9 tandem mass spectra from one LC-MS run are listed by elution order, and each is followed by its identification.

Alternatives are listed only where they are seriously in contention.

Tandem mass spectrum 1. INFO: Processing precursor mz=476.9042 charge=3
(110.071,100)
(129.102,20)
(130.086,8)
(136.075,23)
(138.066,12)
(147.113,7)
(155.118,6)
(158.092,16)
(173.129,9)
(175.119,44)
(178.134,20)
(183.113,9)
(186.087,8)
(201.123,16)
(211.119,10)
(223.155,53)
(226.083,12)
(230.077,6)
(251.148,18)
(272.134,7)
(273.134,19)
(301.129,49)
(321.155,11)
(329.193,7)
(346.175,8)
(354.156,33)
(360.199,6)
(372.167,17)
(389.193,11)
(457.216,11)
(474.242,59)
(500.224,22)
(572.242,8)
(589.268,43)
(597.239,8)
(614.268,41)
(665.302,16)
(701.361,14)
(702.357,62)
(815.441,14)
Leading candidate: HYAQNIIDNANR (99%)
Ion assignments: [(175.12, "y1"), (360.20, "y3"), (474.24, "y4"), (589.27, "y5"), (702.36, "y6"), (815.44, "y7"), (301.13, "b2"), (372.17, "b3"), (500.22, "b4"), (614.27, "b5"), (158.09, "y1-NH3"), (272.13, "y2-NH3"), (457.22, "y4-NH3"), (572.24, "y5-NH3"), (354.16, "b3-H2O"), (597.24, "b5-NH3"), (273.13, "a2"), (186.09, "internal NA"), (230.08, "internal DN"), (110.07, "Imm-H"), (136.08, "Imm-Y")]

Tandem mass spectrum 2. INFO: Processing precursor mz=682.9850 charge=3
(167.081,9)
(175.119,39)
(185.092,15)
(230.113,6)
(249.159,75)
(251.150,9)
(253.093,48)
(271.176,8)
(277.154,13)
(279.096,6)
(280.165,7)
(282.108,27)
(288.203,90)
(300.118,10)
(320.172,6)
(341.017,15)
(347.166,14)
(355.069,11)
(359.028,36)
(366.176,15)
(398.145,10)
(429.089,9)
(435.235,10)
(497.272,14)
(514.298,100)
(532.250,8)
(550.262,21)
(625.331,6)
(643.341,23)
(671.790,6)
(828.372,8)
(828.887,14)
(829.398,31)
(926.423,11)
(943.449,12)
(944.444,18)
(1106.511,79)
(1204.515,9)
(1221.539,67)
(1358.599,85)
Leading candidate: IYDPSIHDYNGEEPELR (99%)
Ion assignments: [(175.12, "y1"), (288.20, "y2"), (514.30, "y4"), (643.34, "y5"), (829.40, "y7"), (943.45, "y8"), (1106.51, "y9"), (1221.54, "y10"), (1358.60, "y11"), (277.15, "b2"), (271.18, "y2-NH3"), (497.27, "y4-NH3"), (625.33, "y5-H2O"), (926.42, "y8-NH3"), (1204.52, "y10-NH3"), (249.16, "a2"), (167.08, "internal PS-H2O"), (185.09, "internal PS"), (251.15, "internal IH"), (253.09, "internal HD"), (279.10, "internal YD"), (282.11, "internal DPS-H2O"), (300.12, "internal DPS"), (366.18, "internal IHD"), (435.24, "internal PSIH"), (550.26, "internal PSIHD")]

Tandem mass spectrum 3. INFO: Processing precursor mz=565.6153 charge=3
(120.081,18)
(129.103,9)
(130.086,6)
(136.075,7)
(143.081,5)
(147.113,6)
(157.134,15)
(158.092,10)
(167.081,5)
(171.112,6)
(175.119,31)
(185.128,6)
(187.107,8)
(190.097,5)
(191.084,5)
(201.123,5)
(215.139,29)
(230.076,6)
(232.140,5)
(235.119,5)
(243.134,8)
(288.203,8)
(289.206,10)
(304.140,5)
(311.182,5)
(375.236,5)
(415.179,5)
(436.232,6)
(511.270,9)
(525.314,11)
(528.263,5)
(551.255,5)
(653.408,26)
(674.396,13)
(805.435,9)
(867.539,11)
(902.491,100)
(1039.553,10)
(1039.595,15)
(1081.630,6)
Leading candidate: IEDNPSHPMWIVTR (99%)
Ion assignments: [(175.12, "y1"), (375.24, "y3"), (674.40, "y5"), (805.44, "y6"), (902.49, "y7"), (1039.55, "y8"), (243.13, "b2"), (158.09, "y1-NH3"), (511.27, "y8-H2O^2"), (215.14, "a2"), (201.12, "internal VT"), (230.08, "internal DN"), (235.12, "internal HP"), (415.18, "internal PMW"), (528.26, "internal PMWI")]

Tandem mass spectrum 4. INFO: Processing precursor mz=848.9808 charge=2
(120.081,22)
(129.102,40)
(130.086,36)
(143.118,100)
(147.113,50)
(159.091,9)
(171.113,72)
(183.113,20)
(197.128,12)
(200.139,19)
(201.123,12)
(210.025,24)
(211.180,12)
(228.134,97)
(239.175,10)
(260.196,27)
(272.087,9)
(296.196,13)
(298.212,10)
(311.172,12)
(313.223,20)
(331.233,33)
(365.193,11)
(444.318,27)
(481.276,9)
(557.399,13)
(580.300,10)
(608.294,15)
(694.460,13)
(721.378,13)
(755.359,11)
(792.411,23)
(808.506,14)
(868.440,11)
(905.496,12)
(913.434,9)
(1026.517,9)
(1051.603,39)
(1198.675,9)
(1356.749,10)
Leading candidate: AVGLGTFGWNHLLALK (99%)
Ion assignments: [(147.11, "y1"), (260.20, "y2"), (331.23, "y3"), (444.32, "y4"), (557.40, "y5"), (694.46, "y6"), (808.51, "y7"), (1051.60, "y9"), (1198.68, "y10"), (1356.75, "y12"), (171.11, "b2"), (228.13, "b3"), (129.10, "y1-H2O"), (130.09, "y1-NH3"), (313.22, "y3-H2O"), (481.28, "b6-H2O"), (143.12, "a2"), (200.14, "a3"), (298.21, "internal LLA"), (365.19, "internal NHL"), (120.08, "Imm-F"), (159.09, "Imm-W")]

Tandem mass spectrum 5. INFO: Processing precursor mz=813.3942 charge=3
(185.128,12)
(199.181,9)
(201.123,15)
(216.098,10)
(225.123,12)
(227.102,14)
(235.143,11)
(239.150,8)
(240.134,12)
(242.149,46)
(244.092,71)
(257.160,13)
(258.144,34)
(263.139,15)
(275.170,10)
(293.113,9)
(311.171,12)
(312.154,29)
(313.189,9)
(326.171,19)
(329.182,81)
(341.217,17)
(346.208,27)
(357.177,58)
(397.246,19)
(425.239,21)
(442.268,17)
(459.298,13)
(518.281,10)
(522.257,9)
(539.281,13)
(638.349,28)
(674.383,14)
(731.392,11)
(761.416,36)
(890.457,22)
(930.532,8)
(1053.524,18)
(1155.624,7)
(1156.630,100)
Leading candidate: IQVYVGNYDFWYESSQLAQK (90%)
Ion assignments: [(275.17, "y2"), (346.21, "y3"), (459.30, "y4"), (674.38, "y6"), (761.42, "y7"), (890.46, "y8"), (1053.52, "y9"), (242.15, "b2"), (341.22, "b3"), (257.16, "y2-H2O"), (258.14, "y2-NH3"), (329.18, "y3-NH3"), (442.27, "y4-NH3"), (225.12, "b2-NH3"), (313.19, "internal QLA")]
Probably mixed in: AGDIIPEVVNVIEEK, charge 2, m/z 812.94; its peaks: b3 244.09, b4 357.18, y4 518.28, y6 731.39, y10 1155.62

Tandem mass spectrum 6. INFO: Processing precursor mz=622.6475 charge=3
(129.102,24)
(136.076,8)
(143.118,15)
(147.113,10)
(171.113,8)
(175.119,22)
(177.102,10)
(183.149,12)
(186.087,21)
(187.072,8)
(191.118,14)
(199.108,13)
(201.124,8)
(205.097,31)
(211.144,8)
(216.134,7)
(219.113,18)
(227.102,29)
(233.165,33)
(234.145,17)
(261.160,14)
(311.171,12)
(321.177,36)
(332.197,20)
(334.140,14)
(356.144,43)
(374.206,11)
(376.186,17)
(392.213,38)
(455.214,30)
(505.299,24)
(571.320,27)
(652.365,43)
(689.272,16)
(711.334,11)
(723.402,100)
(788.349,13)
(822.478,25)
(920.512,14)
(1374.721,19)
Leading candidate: FGEPEEVANAVAFLASSK (99%)
Ion assignments: [(147.11, "y1"), (234.15, "y2"), (321.18, "y3"), (392.21, "y4"), (505.30, "y5"), (652.37, "y6"), (723.40, "y7"), (822.48, "y8"), (205.10, "b2"), (334.14, "b3"), (689.27, "b6"), (788.35, "b7"), (129.10, "y1-H2O"), (216.13, "y2-H2O"), (374.21, "y4-H2O"), (177.10, "a2"), (143.12, "internal VA-CO"), (171.11, "internal VA"), (186.09, "internal AN"), (187.07, "internal GE"), (191.12, "internal AF-CO"), (199.11, "internal EP-CO"), (219.11, "internal AF"), (227.10, "internal EP"), (233.17, "internal FL-CO"), (261.16, "internal FL"), (332.20, "internal AFL"), (356.14, "internal EPE"), (455.21, "internal PEEV")]

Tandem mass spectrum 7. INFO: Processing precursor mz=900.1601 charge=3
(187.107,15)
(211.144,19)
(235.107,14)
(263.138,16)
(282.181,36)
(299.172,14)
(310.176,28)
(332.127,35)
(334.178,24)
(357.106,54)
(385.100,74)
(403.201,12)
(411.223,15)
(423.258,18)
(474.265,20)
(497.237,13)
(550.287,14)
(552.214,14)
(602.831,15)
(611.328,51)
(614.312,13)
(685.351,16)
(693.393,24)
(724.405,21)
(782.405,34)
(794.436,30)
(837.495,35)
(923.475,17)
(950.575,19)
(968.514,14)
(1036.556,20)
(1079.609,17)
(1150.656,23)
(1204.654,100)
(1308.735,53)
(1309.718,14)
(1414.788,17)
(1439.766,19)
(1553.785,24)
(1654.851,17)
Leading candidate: GIQSEVAGQADILLVPAIETGNVLYK (90%)
Ion assignments: [(310.18, "y2"), (423.26, "y3"), (693.39, "y6"), (794.44, "y7"), (923.48, "y8"), (1036.56, "y9"), (1204.65, "y11"), (602.83, "y11^2"), (299.17, "b3"), (614.31, "b6"), (685.35, "b7"), (497.24, "b5-H2O"), (282.18, "internal PAI"), (411.22, "internal PAIE")]
Probably mixed in: LCDVYAVPLATNMGTAEILIHGLER, charge 3, m/z 900.47; its peaks: b3 332.13, y4 474.27, y5 611.33, y6 724.41, y7 837.50, y8 950.58, y10 1150.66, y13 1439.77, y15 1654.85

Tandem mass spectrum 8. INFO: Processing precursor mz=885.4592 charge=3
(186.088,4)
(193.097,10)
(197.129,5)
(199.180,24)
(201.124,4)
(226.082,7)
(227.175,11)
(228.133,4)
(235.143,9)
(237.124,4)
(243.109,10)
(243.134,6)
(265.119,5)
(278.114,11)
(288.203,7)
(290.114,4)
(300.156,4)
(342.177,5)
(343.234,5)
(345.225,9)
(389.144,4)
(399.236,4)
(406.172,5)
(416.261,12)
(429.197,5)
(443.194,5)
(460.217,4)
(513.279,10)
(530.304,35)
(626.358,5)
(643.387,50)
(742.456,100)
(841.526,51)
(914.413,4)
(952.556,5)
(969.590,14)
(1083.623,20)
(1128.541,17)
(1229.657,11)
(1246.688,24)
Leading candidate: ILEGESSSELTYVYNQVVLNAGLR (90%)
Ion assignments: [(288.20, "y2"), (345.23, "y3"), (416.26, "y4"), (530.30, "y5"), (643.39, "y6"), (742.46, "y7"), (841.53, "y8"), (969.59, "y9"), (1083.62, "y10"), (1246.69, "y11"), (227.18, "b2"), (399.24, "y4-NH3"), (513.28, "y5-NH3"), (626.36, "y6-NH3"), (952.56, "y9-NH3"), (1229.66, "y11-NH3"), (914.41, "b9-H2O"), (1128.54, "b11-H2O"), (199.18, "a2"), (186.09, "internal NA"), (228.13, "internal QV"), (237.12, "internal TY-CO"), (243.11, "internal NQ"), (243.13, "internal LE"), (265.12, "internal TY"), (278.11, "internal YN"), (300.16, "internal LEG"), (342.18, "internal NQV"), (406.17, "internal YNQ"), (429.20, "internal LEGE")]

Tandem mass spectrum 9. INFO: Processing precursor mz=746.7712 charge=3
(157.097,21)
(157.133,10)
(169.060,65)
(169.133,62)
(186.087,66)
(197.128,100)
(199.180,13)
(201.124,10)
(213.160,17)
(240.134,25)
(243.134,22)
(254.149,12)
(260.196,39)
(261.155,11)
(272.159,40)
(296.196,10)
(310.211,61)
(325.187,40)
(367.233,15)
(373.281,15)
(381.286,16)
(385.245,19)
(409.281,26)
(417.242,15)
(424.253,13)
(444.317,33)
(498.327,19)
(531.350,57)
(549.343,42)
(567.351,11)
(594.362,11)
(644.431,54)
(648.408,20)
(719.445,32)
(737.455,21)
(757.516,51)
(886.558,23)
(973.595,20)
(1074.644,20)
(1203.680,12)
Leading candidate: GQPVLVGTVAIETSEILSALLK (99%)
Ion assignments: [(260.20, "y2"), (373.28, "y3"), (444.32, "y4"), (531.35, "y5"), (644.43, "y6"), (757.52, "y7"), (886.56, "y8"), (973.60, "y9"), (1074.64, "y10"), (1203.68, "y11"), (186.09, "b2"), (594.36, "b6"), (169.06, "b2-NH3"), (254.15, "internal TVA-H2O"), (272.16, "internal TVA"), (310.21, "internal PVL"), (325.19, "internal QPV"), (385.25, "internal TVAI"), (409.28, "internal PVLV"), (567.35, "internal PVLVGT")]

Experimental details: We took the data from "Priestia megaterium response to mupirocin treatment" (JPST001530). The biological material was derived from Priestia megaterium NBRC 15308 = ATCC 14581. Recorded for this sample: strain: NBRC 15308 (ATCC 14581). Digested with trypsin. Spectra from Q Exactive.